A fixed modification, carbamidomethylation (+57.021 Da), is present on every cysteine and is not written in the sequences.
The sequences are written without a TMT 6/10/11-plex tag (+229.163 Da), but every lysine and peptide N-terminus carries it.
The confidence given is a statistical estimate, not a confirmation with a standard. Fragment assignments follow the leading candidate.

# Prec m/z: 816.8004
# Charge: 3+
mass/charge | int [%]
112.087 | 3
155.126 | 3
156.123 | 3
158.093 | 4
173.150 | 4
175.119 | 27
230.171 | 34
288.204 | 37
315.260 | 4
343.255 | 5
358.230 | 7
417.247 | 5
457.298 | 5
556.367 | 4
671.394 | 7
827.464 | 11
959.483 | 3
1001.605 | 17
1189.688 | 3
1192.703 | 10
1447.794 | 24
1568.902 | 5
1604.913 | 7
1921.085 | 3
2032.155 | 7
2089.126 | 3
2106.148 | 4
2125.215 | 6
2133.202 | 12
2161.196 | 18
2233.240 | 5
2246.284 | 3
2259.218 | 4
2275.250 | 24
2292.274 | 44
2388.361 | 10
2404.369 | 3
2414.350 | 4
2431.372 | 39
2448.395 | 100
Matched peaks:
175.119 → y1
288.204 → y2
417.247 → y3
827.464 → y7
1447.794 → y12
2106.148 → y16
343.255 → b1
1001.605 → b5
1189.688 → b7
2032.155 → b14
2161.196 → b15
158.093 → y1-NH3
2089.126 → y16-NH3
1604.913 → b10-NH3
315.260 → a1
2133.202 → a15
2448.395 → p
112.087 → Imm-R-NH3
230.171 → whole tag
Peptide: LGEKDTSLYRPALEELR
Match confidence: probable
Chemical formula: C103[13C]8H184N26[15N]2O33
Precursor mass error: +0.2 ppm
Intensity explained: 62%
Bonds covered: 7 of 16
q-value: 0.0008
Taxon: Homo sapiens
Measured neutral mass: 2447.379 Da

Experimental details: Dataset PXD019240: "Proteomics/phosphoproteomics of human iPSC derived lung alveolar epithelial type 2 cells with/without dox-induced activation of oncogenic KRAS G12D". The biological material was derived from Homo sapiens. Experimental condition: strain: iPSC line with NKX2-1 GFP and SFTPC tdTomato reporters; material: iPSC-derived alveolar epithelial type 2 cells; genotype: doxycycline-inducible KRAS G12D in AAVS1; extract: whole proteome; tmt mix: doxycycline vs vehicle. Proteolytic enzyme: trypsin. The mass spectrometer used for acquisition was Q Exactive HF-X. Where isotope peaks gave a fragment's charge, it was converted to its singly charged m/z.